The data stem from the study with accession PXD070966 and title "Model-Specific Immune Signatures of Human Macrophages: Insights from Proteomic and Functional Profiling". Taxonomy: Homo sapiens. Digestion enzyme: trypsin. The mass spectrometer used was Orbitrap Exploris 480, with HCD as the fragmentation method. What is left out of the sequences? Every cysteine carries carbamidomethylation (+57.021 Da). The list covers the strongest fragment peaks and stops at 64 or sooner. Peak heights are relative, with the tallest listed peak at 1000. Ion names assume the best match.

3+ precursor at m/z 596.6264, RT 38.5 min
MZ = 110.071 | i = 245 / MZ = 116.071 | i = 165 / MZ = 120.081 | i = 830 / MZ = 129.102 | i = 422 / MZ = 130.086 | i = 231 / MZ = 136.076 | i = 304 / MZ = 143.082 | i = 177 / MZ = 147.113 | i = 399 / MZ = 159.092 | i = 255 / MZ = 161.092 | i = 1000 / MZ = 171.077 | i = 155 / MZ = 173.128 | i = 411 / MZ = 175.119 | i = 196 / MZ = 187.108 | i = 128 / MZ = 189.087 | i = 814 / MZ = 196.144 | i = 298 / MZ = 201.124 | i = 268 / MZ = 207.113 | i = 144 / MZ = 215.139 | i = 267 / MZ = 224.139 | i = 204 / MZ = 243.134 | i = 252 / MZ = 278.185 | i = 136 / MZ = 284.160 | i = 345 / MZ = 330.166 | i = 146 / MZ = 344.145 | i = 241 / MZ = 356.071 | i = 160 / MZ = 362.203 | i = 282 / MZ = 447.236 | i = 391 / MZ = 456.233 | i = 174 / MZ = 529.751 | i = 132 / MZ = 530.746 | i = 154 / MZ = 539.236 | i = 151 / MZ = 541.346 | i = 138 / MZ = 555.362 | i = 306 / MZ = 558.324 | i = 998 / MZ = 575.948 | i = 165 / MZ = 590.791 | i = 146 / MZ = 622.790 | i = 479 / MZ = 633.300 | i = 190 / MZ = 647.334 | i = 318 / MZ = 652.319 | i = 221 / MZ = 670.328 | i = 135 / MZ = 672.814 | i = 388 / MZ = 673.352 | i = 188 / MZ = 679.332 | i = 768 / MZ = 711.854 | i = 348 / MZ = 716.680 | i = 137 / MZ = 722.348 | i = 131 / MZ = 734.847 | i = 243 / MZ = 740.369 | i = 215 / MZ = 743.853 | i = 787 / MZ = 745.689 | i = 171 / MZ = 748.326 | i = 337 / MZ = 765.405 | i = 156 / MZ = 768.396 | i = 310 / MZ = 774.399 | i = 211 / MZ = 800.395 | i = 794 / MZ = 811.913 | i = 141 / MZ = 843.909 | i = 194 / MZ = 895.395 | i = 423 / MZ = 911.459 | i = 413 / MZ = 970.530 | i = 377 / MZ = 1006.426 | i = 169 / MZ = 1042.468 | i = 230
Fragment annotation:
m/z 110.071: immonium H
m/z 129.102: y1-H2O
m/z 130.086: y1-NH3
m/z 147.113: y1
m/z 159.092: immonium W
m/z 161.092: a2
m/z 171.077: b2-H2O
m/z 173.128: internal SL-CO
m/z 187.108: internal VS
m/z 189.087: b2
m/z 201.124: internal SL
m/z 215.139: internal LE-CO
m/z 243.134: internal LE
m/z 284.160: b3-H2O
m/z 330.166: internal SLE
m/z 362.203: y3
m/z 456.233: y8++
m/z 529.751: y9++
m/z 558.324: y5
m/z 590.791: y10-CH4SO++
m/z 622.790: y10++
m/z 647.334: y11-CH4SO++
m/z 670.328: y11-H2O++
m/z 673.352: y6
m/z 679.332: y11++
m/z 711.854: y12-CH4SO++
m/z 734.847: y12-H2O++
m/z 743.853: y12++
m/z 768.396: y13-CH4SO++
m/z 774.399: y7
m/z 800.395: y13++
m/z 811.913: y14-CH4SO++
m/z 843.909: y14++
m/z 911.459: y8
ID: TSLELWM[Oxidation]HTDPVSQK, probability 99%
Modified residues: oxidation on M7 | Chemical formula: C78H122N20O26S | Precursor error: +0.8 ppm | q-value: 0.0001 | From protein: Nicastrin (NCSTN, Q92542) | Position in protein: 372-386 | Precursor neutral mass: 1786.857 Da | Residues the ladder does not order: P11-V12, S13-Q14